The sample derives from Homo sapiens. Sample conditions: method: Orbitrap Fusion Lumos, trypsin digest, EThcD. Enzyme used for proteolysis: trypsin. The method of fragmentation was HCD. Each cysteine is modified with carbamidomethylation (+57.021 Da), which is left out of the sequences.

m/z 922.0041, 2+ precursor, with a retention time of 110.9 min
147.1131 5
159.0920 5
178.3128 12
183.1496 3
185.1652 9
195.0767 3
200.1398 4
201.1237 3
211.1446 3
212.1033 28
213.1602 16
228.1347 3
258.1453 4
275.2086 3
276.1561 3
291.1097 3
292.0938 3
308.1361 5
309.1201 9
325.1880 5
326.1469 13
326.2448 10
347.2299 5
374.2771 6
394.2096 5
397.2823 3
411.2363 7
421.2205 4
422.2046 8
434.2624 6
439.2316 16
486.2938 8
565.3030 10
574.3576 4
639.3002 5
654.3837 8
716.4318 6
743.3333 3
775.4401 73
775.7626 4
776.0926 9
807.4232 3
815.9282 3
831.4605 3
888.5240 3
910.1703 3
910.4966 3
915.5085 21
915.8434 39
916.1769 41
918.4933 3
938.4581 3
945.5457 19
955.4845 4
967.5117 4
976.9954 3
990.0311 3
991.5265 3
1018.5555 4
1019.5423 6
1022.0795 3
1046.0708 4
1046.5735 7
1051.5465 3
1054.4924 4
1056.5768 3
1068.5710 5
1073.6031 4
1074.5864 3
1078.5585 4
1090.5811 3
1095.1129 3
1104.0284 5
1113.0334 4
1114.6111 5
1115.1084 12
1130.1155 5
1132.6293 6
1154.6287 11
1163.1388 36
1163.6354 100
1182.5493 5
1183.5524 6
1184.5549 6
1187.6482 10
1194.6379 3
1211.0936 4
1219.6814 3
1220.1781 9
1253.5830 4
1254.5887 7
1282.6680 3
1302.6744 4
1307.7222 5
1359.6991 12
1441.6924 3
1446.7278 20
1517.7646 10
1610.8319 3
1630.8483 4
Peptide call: LVLASGDNQGIPIMSSIK 99%
Mods: none; Formula: C80H139N21O26S; Mass error: +0.8 ppm; Share of listed intensity explained: 29%; Backbone bonds with an ion: 14 of 17; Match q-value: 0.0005; Cleavage: one end was not made by the enzyme; Order not shown by the fragments: L1-V2, P12-I13, S16-I17
Explained peaks: 147.1131 -> y1; 185.1652 -> a2; 213.1602 -> b2; 326.2448 -> b3; 347.2299 -> y3; 397.2823 -> b4; 434.2624 -> y4; 565.3030 -> y5; 775.4401 -> y7; 807.4232 -> y16-NH3++; 815.9282 -> y16++; 888.5240 -> y8; 938.4581 -> b10-NH3; 945.5457 -> y9; 955.4845 -> b10; 1051.5465 -> b11-NH3; 1056.5768 -> y10-NH3; 1068.5710 -> b11; 1073.6031 -> y10; 1187.6482 -> y11; 1302.6744 -> y12; 1359.6991 -> y13; 1446.7278 -> y14; 1517.7646 -> y15; 1630.8483 -> y16